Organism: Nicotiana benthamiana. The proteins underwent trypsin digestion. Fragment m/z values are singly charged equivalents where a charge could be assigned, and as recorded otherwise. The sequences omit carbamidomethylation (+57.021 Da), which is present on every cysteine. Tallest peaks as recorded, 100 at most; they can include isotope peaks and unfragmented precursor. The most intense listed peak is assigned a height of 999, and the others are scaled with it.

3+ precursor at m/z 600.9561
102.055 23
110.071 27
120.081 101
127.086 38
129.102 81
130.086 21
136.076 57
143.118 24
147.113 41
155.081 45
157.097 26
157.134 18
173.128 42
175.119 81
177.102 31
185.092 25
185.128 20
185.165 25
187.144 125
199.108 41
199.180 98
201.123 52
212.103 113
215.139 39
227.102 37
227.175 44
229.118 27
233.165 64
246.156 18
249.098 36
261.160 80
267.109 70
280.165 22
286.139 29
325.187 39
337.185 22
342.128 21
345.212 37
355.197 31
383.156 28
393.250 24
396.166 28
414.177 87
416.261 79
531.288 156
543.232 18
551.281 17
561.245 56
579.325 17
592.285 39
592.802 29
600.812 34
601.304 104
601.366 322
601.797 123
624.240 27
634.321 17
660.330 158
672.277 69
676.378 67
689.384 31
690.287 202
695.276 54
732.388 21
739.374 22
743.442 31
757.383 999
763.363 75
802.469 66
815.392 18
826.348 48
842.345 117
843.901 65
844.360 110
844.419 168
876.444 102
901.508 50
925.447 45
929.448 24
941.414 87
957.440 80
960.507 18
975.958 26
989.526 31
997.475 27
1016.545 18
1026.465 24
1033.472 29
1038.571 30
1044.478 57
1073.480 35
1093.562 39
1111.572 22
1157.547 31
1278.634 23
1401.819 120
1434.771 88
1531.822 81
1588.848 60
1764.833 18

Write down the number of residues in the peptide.
16 amino acid residues.

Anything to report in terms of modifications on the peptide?
No, none.

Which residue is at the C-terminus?
Arginine [R].

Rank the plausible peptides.
EHFFEPGLSPEDAVAR
Match probability: 99%

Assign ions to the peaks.
757.38 -> y7, 690.29 -> b5, 844.42 -> y8, 660.33 -> y6, 531.29 -> y5, 844.36 -> b7, 120.08 -> imm(F), 414.18 -> b3, 175.12 -> y1, 957.44 -> b8, 416.26 -> y4, 267.11 -> b2, 672.28 -> b5-H2O, 1044.48 -> b9, 561.25 -> b4, 201.12 -> int(LS), 826.35 -> b7-H2O, 155.08 -> int(PG), 173.13 -> int(LS-CO), 199.11 -> int(EP-CO), 1093.56 -> y11-H2O, 127.09 -> int(PG-CO), 227.10 -> int(EP), 249.10 -> b2-H2O, 355.20 -> int(PGLS), 286.14 -> int(DAV), 396.17 -> b3-H2O, 110.07 -> imm(H), 157.10 -> int(SP-CO), 185.09 -> int(SP), 1026.47 -> b9-H2O, 929.45 -> a8, 102.06 -> a1, 739.37 -> y7-H2O, 1111.57 -> y11, 342.13 -> int(PED), 246.16 -> y2, 543.23 -> b4-H2O